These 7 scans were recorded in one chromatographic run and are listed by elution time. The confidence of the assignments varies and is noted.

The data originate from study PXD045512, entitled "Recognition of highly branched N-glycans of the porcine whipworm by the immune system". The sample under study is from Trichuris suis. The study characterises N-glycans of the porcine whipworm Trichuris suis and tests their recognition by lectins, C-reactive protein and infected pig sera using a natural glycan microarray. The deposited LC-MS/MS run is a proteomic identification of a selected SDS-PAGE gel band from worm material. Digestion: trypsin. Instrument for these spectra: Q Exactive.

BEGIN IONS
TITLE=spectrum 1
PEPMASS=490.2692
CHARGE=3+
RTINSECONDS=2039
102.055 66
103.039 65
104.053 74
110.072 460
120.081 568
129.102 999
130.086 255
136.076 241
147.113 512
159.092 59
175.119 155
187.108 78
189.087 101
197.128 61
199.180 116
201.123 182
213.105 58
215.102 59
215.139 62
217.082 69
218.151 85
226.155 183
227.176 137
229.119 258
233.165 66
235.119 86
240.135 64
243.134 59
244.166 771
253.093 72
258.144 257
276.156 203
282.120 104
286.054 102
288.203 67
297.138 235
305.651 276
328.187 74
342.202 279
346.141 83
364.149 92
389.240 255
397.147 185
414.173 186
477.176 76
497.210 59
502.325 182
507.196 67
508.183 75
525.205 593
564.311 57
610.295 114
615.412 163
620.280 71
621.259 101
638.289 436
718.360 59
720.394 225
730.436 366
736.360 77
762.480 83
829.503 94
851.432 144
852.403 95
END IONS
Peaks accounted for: 129.102 -> y1-H2O, 525.205 -> b5, 147.113 -> y1, 110.072 -> imm(H), 638.289 -> b6, 730.436 -> y6, 342.202 -> int. DLL, 258.144 -> y2-H2O, 130.086 -> y1-NH3, 389.240 -> y3, 276.156 -> y2, 397.147 -> b4, 502.325 -> y4, 615.412 -> y5, 610.295 -> a6, 282.120 -> b3, 621.259 -> b6-NH3, 829.503 -> y7, 508.183 -> b5-NH3, 328.187 -> int. IVD, 620.280 -> b6-H2O, 507.196 -> b5-H2O, 102.055 -> imm(E), 497.210 -> a5
Possible identities:
#1 SGHDQIVDLLLEK at M+2 (0.99)

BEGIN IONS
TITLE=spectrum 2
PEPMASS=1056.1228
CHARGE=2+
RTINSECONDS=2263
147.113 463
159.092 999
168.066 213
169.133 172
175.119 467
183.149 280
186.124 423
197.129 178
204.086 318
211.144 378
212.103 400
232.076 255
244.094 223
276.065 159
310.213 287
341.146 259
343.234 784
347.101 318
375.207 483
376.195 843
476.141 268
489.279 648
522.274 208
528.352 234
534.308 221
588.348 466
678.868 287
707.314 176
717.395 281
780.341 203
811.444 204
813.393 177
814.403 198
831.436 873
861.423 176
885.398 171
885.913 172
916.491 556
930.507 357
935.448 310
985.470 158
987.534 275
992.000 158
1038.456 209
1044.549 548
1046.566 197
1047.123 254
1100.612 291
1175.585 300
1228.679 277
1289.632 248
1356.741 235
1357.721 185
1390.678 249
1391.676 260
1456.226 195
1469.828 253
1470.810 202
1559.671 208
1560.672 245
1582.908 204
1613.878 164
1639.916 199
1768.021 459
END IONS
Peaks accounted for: 343.234 -> y3, 916.491 -> b8, 147.113 -> y1, 1768.021 -> b16, 1100.612 -> b10, 678.868 -> b12(2+), 1228.679 -> b11, 987.534 -> b9, 1047.123 -> precursor-NH3(2+), 1469.828 -> b13, 1356.741 -> b12, 528.352 -> y5, 534.308 -> b4, 1582.908 -> b14, 811.444 -> b15-H2O(2+), 1639.916 -> b15
Possible identities:
#1 YTLRPVADALQQLLGKPVK at M+1 (0.99)

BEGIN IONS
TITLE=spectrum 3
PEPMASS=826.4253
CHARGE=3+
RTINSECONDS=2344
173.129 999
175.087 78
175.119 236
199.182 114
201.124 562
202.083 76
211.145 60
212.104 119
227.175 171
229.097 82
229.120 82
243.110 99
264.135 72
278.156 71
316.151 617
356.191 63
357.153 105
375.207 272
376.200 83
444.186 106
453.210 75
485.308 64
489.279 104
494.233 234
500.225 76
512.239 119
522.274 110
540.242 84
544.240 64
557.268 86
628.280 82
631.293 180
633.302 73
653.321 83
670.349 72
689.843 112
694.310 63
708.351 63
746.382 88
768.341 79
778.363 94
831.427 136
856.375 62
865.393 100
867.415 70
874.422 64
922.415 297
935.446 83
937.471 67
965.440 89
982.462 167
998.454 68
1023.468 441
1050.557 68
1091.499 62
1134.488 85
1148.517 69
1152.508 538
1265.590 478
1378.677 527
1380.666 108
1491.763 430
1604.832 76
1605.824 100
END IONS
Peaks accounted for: 173.129 -> a2, 316.151 -> b3, 201.124 -> b2, 1152.508 -> y10, 1378.677 -> y12, 1265.590 -> y11, 1023.468 -> y9, 1491.763 -> y13, 922.415 -> y8, 175.119 -> y1, 494.233 -> y4, 631.293 -> y5, 227.175 -> int. II, 512.239 -> y9(2+), 199.182 -> int. II-CO, 689.843 -> y12(2+), 444.186 -> int. SNNQ, 357.153 -> int. NNQ, 865.393 -> y7, 1605.824 -> y14 isotope, 243.110 -> int. NQ, 778.363 -> y6, 746.382 -> y13(2+), 1134.488 -> y10-H2O, 229.120 -> int. LD, 1604.832 -> y14, 202.083 -> int. SN, 633.302 -> y11(2+), 356.191 -> int. NQI
Possible identities:
#1 SLDLSNNQIILLETGSFHGFDR at M+1 (0.85)
#2 SLDLSN[+0.9840]NQIILLETGSFHGFDR (0.05)

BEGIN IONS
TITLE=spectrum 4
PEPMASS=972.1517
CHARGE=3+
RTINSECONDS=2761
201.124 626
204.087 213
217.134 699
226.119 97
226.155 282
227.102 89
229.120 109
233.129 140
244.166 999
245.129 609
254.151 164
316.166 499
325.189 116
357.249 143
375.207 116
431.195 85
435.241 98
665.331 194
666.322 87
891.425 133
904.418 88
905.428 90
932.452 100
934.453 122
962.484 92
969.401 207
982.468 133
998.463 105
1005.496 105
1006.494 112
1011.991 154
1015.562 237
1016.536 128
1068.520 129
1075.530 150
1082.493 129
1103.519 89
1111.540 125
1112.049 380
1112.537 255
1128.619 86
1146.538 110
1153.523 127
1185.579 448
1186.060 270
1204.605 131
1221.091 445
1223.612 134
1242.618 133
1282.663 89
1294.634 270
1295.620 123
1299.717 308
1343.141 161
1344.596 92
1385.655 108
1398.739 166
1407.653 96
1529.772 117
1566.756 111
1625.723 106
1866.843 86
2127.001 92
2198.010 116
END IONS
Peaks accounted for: 244.166 -> y2, 201.124 -> a2, 316.166 -> int. PFA, 1185.579 -> y19(2+), 1221.091 -> y20(2+), 1112.049 -> y18(2+), 226.155 -> y2-H2O, 1294.634 -> y21(2+), 1112.537 -> b18(2+), 1343.141 -> y22(2+), 1011.991 -> y16(2+), 357.249 -> y3, 1068.520 -> y17(2+), 1006.494 -> y8 isotope, 229.120 -> b2, 1005.496 -> y8, 1103.519 -> y9-NH3
Possible identities:
#1 DIPFAFSLLQ[+0.9840]RPYEDDEWGFELPK at M+1 (0.80)

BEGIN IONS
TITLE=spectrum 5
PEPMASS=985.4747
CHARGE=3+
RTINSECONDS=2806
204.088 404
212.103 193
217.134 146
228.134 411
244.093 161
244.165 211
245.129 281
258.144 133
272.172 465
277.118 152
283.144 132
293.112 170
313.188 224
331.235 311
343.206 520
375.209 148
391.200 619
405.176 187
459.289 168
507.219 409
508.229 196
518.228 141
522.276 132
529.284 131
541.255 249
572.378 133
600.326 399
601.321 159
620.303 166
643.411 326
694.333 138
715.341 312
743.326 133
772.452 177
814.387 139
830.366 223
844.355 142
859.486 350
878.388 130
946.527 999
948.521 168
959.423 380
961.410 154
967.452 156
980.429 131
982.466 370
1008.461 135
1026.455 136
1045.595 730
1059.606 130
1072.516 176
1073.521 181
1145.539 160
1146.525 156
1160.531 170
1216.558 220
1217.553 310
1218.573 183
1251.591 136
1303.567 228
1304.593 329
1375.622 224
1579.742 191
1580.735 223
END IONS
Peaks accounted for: 946.527 -> y9, 1045.595 -> y10, 859.486 -> y8, 643.411 -> y6, 331.235 -> y3, 313.188 -> int. ALQ, 405.176 -> b4-H2O, 772.452 -> y7, 459.289 -> y4, 572.378 -> y5, 878.388 -> b7-H2O
Possible identities:
#1 TAYSYFYEAFEGYDSLVSSEALQALK at M+2 (0.90)

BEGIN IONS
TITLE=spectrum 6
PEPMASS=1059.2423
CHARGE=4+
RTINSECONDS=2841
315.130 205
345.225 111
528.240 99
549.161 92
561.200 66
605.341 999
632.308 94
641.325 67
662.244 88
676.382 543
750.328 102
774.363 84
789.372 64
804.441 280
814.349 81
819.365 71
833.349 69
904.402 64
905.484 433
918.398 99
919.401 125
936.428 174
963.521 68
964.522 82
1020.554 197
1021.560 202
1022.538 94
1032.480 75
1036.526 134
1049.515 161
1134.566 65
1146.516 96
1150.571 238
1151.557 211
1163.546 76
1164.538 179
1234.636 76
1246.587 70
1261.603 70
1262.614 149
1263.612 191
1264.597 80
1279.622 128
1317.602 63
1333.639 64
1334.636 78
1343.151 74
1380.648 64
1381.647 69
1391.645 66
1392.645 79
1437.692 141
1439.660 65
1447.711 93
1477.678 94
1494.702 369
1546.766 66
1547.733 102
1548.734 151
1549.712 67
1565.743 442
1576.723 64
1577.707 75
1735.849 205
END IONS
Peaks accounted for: 605.341 -> y5, 676.382 -> y6, 1565.743 -> y15, 905.484 -> y8, 1494.702 -> y14, 804.441 -> y7, 1150.571 -> y10, 315.130 -> int. AQD, 1735.849 -> y17, 1263.612 -> b12, 1164.538 -> b11, 936.428 -> b9, 1049.515 -> b10, 1548.734 -> y15-NH3, 1437.692 -> y13, 1036.526 -> y9, 1279.622 -> y11, 919.401 -> b9-NH3, 345.225 -> y3, 1547.733 -> y15-H2O, 750.328 -> b7, 1146.516 -> b11-H2O, 1477.678 -> y14-NH3, 774.363 -> y15-H2O(2+), 1334.636 -> b13, 1577.707 -> b15, 1032.480 -> b10-NH3, 1261.603 -> y11-H2O, 1246.587 -> b12-NH3, 1381.647 -> y12 isotope, 1380.648 -> y12, 1317.602 -> b13-NH3
Possible identities:
#1 LC[+57.0215]GSGFQSVIN[+0.9840]VAQDFLTGDC[+57.0215]DIGIAGGTENMTQAPYAVR (0.95)

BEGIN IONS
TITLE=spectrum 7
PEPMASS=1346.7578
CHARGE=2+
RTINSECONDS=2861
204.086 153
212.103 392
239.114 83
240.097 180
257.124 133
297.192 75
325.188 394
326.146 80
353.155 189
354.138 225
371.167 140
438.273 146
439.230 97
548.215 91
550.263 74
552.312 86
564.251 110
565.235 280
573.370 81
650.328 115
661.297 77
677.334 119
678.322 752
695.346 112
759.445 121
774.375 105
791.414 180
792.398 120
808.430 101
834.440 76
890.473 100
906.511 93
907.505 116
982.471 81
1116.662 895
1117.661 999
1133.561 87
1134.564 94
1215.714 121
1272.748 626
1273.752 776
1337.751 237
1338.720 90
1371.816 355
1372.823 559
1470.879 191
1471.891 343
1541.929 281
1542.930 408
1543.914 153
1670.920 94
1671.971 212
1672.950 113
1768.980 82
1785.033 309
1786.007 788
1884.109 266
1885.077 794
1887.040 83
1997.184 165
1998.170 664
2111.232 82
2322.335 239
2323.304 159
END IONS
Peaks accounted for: 1117.661 -> y9 isotope, 1116.662 -> y9, 1885.077 -> y17, 1786.007 -> y16, 1273.752 -> y11 isotope, 678.322 -> b6-NH3, 1998.170 -> y18, 1272.748 -> y11, 1372.823 -> y12 isotope, 1542.930 -> y14 isotope, 325.188 -> int. PNI, 212.103 -> int. NP, 1371.816 -> y12, 1541.929 -> y14, 565.235 -> b5-NH3, 2322.335 -> y21, 1337.751 -> precursor-H2O(2+), 354.138 -> b3-NH3, 1470.879 -> y13, 353.155 -> b3-H2O, 791.414 -> b7-NH3, 240.097 -> b2-NH3, 438.273 -> int. PNII, 371.167 -> b3, 257.124 -> b2, 759.445 -> y6, 1215.714 -> y10, 677.334 -> b6-H2O, 907.505 -> b8, 695.346 -> b6, 564.251 -> b5-H2O, 808.430 -> b7, 890.473 -> b8-NH3, 439.230 -> int. NPNI, 1134.564 -> b10-NH3, 906.511 -> y7, 1133.561 -> b10-H2O, 239.114 -> b2-H2O, 2111.232 -> y19, 1768.980 -> b17-H2O, 573.370 -> y5, 326.146 -> int. NPN
Possible identities:
#1 QQNPNIIVN[+0.9840]EAVVGVPLFWLTALR (0.90)